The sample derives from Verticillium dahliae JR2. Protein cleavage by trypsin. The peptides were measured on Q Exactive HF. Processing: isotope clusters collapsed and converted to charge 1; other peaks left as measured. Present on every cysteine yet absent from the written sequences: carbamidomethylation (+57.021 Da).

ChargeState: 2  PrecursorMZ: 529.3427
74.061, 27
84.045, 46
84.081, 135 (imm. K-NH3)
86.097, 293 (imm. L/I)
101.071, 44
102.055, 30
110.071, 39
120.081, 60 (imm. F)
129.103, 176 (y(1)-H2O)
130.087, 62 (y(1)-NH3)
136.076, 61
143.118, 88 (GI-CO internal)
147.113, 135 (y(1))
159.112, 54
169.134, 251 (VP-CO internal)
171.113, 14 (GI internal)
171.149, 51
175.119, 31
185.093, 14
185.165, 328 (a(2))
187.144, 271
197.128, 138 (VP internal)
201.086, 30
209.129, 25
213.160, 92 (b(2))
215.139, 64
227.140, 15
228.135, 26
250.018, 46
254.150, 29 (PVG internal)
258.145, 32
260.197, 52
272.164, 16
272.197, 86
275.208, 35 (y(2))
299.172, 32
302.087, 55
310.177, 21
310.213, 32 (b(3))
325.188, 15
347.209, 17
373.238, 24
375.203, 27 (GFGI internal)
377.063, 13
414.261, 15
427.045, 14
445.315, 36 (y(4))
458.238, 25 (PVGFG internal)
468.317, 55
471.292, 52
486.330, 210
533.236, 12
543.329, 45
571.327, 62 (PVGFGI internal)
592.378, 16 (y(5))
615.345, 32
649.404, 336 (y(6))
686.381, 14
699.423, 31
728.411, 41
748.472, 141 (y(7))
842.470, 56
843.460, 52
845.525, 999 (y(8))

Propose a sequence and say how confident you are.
{"LVPVGFGIKK": "99%"}